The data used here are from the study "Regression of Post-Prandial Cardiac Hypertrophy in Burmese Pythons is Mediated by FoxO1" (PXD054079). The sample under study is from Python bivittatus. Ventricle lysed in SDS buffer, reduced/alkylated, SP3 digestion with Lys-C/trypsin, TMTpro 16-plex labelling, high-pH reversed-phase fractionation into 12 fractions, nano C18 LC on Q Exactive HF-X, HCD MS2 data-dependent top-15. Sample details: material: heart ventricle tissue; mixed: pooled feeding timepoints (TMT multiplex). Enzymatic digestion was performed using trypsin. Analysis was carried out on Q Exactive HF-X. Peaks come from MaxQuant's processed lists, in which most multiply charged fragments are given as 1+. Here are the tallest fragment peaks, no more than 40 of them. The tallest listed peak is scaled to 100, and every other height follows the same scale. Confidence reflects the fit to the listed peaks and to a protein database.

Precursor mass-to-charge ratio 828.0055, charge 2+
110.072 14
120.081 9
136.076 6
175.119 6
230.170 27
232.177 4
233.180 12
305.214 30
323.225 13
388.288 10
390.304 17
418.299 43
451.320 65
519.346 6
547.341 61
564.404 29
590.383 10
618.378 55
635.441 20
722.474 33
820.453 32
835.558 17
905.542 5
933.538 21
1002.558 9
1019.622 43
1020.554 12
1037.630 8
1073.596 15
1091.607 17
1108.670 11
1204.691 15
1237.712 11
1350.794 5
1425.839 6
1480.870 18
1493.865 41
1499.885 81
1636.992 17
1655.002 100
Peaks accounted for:
* 305.214 = cleaved tag
* 390.304 = a1
* 418.299 = b1
* 451.320 = y1
* 519.346 = a2
* 547.341 = b2
* 564.404 = y2
* 590.383 = a3
* 618.378 = b3
* 635.441 = y3
* 722.474 = y4
* 820.453 = b4
* 835.558 = y5
* 905.542 = a5
* 933.538 = b5
* 1002.558 = b6-18
* 1019.622 = y6-18
* 1037.630 = y6
* 1073.596 = b7-18
* 1091.607 = b7
* 1108.670 = y7
* 1204.691 = b8
* 1237.712 = y8
* 1655.002 = precursor
ID: [+304.2071]-LEAW[+15.9949]LSALK[+304.2071], 0.90
Modified residues: a TMTpro tag on the N-terminus, oxidation on W4 and a TMTpro tag on K9
Mass error: +0.8 ppm
Protein match: Antithrombin-III (SERPINC1, A0A9F2KUX5)
Protein positions: 322-330
Neutral mass: 1653.996 Da
Residues the ladder does not order: none